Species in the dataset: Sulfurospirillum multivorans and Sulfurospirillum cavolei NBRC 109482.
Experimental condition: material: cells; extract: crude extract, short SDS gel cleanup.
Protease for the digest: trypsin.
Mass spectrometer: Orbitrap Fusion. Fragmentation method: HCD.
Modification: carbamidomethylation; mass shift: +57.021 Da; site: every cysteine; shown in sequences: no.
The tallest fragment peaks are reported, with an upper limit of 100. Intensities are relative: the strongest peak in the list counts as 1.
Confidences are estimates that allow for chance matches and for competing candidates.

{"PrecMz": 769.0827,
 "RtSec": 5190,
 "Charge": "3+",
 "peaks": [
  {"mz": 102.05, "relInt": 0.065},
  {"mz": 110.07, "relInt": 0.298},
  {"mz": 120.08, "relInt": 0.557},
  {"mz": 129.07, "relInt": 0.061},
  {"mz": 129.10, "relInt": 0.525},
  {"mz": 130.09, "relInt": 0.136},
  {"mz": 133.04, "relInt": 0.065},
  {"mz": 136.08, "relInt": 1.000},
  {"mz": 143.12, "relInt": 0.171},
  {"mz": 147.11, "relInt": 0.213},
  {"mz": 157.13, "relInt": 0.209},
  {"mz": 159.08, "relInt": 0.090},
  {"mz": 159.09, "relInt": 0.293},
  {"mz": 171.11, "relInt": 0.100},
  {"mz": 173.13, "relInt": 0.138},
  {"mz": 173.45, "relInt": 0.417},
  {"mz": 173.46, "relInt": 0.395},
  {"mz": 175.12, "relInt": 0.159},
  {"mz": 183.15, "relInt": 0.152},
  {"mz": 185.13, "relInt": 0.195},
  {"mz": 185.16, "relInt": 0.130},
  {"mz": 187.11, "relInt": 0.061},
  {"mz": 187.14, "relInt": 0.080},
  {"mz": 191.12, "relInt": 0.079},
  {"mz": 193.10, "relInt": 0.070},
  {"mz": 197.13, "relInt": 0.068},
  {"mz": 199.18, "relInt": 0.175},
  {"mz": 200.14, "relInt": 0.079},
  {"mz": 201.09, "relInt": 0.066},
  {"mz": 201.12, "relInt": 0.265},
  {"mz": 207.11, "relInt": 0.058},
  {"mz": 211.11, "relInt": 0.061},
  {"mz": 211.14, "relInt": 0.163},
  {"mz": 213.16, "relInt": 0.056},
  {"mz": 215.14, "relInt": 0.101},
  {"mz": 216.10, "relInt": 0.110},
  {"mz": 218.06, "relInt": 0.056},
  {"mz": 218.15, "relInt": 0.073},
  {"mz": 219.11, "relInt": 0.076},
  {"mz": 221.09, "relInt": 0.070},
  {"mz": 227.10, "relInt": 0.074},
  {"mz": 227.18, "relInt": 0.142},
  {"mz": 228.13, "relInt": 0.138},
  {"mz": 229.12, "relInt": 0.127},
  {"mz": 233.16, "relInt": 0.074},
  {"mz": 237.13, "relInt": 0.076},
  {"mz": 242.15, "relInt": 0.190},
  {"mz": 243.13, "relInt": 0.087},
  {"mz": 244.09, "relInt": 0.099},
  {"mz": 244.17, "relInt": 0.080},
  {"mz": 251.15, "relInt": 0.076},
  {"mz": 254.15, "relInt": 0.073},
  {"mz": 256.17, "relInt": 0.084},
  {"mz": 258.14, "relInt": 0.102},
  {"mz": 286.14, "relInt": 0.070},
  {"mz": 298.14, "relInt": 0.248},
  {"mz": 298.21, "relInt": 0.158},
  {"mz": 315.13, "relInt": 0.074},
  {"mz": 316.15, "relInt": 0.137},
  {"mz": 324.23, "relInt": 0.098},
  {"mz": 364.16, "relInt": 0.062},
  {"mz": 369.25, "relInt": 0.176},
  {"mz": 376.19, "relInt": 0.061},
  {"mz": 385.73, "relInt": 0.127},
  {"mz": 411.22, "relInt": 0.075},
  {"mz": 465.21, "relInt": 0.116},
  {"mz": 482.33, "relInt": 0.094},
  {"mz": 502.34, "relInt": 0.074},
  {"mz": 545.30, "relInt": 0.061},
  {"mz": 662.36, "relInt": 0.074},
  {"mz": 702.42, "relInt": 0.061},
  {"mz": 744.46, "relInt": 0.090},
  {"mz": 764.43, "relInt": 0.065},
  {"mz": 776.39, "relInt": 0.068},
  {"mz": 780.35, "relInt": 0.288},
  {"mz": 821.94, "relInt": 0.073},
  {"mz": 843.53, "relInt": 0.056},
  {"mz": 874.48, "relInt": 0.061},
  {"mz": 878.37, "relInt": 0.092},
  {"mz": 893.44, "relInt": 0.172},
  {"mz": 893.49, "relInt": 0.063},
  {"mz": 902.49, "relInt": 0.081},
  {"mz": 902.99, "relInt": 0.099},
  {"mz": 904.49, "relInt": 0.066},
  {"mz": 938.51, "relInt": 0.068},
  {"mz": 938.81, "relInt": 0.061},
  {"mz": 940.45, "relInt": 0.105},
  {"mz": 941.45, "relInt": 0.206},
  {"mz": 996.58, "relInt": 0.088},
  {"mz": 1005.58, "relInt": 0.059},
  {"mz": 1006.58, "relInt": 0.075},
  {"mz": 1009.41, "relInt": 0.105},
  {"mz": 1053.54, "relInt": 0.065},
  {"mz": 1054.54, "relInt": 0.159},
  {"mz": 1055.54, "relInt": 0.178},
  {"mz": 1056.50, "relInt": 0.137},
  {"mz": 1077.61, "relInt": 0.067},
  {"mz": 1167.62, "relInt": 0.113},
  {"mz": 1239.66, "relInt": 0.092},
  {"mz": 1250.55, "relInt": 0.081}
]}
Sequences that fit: {"SAGLTQFGSGWAWLVLEGGKLK": "90%"}
Modifications: none
Elemental formula: C108H165N27O29
Calculated mass: 2304.2267 Da
Bond coverage: 8 of 21
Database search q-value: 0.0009
Protein: Superoxide dismutase (sodB, A0AA86AJV3)
Species: Sulfurospirillum multivorans
Measured neutral mass: 2304.226 Da
Explained peaks: y1 +K = 147.11; y5 = 502.34; y7 +LE = 744.46; y8 +V = 843.53; y16++ = 874.48; y17++ +Q = 938.51; b2 +SA = 159.08; b3 +G = 216.10; y1-H2O = 129.10; y1-NH3 = 130.09; immonium E = 102.05; immonium F = 120.08; immonium W = 159.09